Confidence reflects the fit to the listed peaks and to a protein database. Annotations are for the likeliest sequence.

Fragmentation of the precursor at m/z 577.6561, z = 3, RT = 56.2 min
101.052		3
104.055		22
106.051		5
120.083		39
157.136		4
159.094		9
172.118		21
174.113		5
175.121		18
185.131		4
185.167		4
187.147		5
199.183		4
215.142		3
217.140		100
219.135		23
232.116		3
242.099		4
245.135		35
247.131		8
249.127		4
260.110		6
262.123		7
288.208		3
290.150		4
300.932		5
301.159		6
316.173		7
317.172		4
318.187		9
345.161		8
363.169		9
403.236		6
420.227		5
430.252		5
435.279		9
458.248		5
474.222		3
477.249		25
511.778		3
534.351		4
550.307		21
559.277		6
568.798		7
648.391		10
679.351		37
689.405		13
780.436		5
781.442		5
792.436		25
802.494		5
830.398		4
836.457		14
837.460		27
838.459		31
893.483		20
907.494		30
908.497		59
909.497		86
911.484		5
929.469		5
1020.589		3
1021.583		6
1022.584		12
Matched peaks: 175.121 (y1); 420.227 (y4); 477.249 (y5); 689.405 (y7); 802.494 (y8); 474.222 (b5); 830.398 (b8); 929.469 (b9)
Proposed sequence: LSASDIDQVILVGGSTR - probable
PTMs: none; Calculated mass: 1729.9210 Da; Mass error: +14.7 ppm; Matched intensity: 9%; Bond coverage: 7 of 16; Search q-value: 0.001; From protein: Chaperone protein DnaK (dnaK, A0A1D2KP24); Residues: 299-315; Protein's organism: Brochothrix thermosphacta; Neutral mass: 1729.946 Da; Stretches of unproven order: L1-D5, I6-Q8, L11-V12, G14-T16
Likely also present: MLAGMNVFIR (2+, m/z 576.31): 245.135 (b2); 288.208 (y2); 316.173 (b3); 435.279 (y3); 534.351 (y4); 648.391 (y5); 836.457 (y7); 907.494 (y8)

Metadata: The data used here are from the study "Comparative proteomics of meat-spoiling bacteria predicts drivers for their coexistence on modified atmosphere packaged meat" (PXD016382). The digestion used trypsin. The instrument was Q Exactive HF-X, and the fragmentation method was HCD.